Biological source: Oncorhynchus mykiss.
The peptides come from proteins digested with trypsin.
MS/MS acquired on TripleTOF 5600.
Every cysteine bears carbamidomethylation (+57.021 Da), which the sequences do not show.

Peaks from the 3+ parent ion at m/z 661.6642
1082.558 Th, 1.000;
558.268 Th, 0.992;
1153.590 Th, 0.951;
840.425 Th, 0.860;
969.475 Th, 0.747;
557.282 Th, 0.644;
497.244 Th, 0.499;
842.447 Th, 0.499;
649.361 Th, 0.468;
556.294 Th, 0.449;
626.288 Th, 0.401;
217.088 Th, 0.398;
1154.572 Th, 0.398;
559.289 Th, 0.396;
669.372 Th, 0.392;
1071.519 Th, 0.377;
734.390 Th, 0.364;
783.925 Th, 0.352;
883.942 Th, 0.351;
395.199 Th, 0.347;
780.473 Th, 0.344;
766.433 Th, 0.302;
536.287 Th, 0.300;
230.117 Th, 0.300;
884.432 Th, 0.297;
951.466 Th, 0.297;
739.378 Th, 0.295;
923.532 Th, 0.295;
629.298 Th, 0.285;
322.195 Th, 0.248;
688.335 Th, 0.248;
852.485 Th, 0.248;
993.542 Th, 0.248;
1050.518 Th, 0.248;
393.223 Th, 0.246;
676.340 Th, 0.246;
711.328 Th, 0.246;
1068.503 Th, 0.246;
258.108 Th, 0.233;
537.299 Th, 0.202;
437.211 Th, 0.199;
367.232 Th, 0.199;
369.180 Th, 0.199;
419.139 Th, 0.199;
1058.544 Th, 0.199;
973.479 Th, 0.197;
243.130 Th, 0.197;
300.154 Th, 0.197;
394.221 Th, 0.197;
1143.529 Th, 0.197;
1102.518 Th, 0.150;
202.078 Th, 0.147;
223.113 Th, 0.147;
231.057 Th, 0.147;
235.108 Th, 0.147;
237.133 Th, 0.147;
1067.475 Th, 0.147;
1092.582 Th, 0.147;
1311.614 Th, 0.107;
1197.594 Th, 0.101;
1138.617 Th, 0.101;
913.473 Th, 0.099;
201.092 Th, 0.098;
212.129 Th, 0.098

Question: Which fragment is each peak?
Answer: 626.288 [y5]; 739.378 [y6]; 840.425 [y7]; 969.475 [y8]; 1082.558 [y9]; 1153.590 [y10]; 734.390 [y13^2+]; 783.925 [y14^2+]; 883.942 [y16^2+]; 951.466 [y8-18]; 300.154 [int. AEV]; 437.211 [int. LEGH]

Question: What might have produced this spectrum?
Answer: SEAEVSNIALETLEGHQR
Match confidence: high, 99%

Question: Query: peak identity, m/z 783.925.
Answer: Ion y14^2+ is the peak at m/z 783.925: the last 14 residues (VSNIALETLEGHQR), charge 2+.